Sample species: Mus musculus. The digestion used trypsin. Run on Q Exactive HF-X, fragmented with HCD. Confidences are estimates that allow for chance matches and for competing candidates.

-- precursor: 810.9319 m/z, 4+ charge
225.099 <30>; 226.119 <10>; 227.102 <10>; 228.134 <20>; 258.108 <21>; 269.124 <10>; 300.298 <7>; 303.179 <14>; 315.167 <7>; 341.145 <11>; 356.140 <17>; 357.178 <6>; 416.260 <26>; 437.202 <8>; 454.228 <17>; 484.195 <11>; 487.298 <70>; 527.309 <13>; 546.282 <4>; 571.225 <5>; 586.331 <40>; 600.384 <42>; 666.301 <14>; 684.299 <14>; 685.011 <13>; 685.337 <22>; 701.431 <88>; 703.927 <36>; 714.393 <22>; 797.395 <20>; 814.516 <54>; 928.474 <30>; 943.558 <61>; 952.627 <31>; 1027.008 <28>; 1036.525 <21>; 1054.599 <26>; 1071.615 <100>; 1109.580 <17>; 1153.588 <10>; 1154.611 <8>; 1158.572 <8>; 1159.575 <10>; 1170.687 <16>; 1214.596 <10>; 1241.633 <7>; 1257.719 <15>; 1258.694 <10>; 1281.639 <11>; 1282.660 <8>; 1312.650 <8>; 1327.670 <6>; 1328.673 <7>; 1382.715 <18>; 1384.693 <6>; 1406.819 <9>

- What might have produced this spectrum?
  {"SHMQSIIDKLQTPASFAQSVQELTIALQR": "99%"}

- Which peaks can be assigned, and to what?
  y2: 303.179
y3: 416.260
y4: 487.298
y5: 600.384
y6: 701.431
y7: 814.516
y8: 943.558
y9: 1071.615
y10: 1170.687
y11: 1257.719
b2: 225.099
b3: 356.140
b4: 484.195
b5: 571.225
b7: 797.395
b10: 1153.588
b12: 1382.715
b17²⁺: 928.474
y9-NH3: 1054.599
y9-H2O²⁺: 527.309
b6-H2O: 666.301
b19-H2O²⁺: 1027.008
b24-NH3²⁺: 1312.650
VQ internal: 228.134
QE internal: 258.108
QSV internal: 315.167
VQE internal: 357.178

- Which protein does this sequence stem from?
  Roquin-1 (Rc3h1, Q4VGL6), residues 315 to 343.

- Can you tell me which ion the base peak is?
  The peak at m/z 1071.615 belongs to y9, i.e. the last 9 residues (QELTIALQR), charge 1+.